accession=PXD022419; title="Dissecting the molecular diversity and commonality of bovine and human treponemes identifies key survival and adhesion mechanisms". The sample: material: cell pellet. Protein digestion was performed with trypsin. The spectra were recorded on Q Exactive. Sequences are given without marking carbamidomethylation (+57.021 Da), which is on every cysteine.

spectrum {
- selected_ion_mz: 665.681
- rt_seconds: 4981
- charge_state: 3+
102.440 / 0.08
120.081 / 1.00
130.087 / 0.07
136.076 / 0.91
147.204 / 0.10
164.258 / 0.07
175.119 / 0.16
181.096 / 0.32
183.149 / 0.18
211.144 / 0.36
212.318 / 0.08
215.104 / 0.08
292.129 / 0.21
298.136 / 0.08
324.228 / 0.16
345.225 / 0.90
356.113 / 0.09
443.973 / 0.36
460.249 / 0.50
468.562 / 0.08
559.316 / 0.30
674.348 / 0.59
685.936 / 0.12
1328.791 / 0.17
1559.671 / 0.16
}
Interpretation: YQPLLMTLDFVDVN(deam)GIR
Estimated probability: 90%
Mods: deamidation on N14
Elemental formula: C91H143N21O27S
Theoretical neutral mass: 1994.0183 Da
Explained intensity: 75%
Cleavages seen: 6 of 16
Fragment ions:
175.119,y1
345.225,y3
460.249,y4
559.316,y5
674.348,y6
292.129,b2
183.149,internal PL-CO
211.144,internal PL
215.104,internal VD
324.228,internal PLL
120.081,imm. F
136.076,imm. Y